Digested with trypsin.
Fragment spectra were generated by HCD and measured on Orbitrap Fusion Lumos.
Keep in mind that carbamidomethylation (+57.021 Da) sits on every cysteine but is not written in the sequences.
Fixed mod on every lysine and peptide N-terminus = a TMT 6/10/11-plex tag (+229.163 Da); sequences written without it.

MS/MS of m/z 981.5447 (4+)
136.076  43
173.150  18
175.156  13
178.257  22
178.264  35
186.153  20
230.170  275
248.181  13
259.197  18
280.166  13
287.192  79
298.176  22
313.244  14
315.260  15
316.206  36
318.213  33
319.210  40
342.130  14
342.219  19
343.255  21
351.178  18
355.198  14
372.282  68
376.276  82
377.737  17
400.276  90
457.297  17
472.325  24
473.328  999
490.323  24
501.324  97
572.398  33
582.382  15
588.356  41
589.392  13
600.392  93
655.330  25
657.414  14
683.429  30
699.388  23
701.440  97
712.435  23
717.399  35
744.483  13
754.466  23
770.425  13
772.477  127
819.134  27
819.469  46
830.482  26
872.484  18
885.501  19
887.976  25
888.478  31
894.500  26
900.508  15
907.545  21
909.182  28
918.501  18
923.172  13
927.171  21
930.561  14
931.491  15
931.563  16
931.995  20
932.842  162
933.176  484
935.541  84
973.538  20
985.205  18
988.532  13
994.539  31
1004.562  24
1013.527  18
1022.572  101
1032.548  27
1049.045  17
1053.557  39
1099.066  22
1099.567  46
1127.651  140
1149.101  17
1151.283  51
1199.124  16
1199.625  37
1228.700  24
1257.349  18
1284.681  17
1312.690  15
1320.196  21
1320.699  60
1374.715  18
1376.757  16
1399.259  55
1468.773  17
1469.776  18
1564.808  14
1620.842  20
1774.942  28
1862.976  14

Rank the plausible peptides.
* GITVTAYSPLGSPNRPWAKPEDPSLLEDPK - 99%

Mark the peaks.
ion	m/z
imm Y	136.08
tag ion	230.17
a1	259.20
internal SPL-H2O	280.17
b1	287.19
internal SPL	298.18
internal PED	342.13
internal SPLG	355.20
a2	372.28
y1	376.28
b2	400.28
y2	473.33
b3	501.32
a4	572.40
b4-H2O	582.38
y3	588.36
b4	600.39
internal PSLLED	655.33
b5-H2O	683.43
y4-H2O	699.39
b5	701.44
internal PWAK	712.44
y4	717.40
a6	744.48
b6-H2O	754.47
b6	772.48
b19³⁺	819.13
b19³⁺+i	819.47
y5	830.48
b15²⁺	872.48
b21³⁺	894.50
a7	907.55
b22³⁺	932.84
b22³⁺+i	933.18
b7	935.54
b8-H2O	1004.56
b8	1022.57
y8	1127.65
b12	1376.76
y11	1468.77
y11+i	1469.78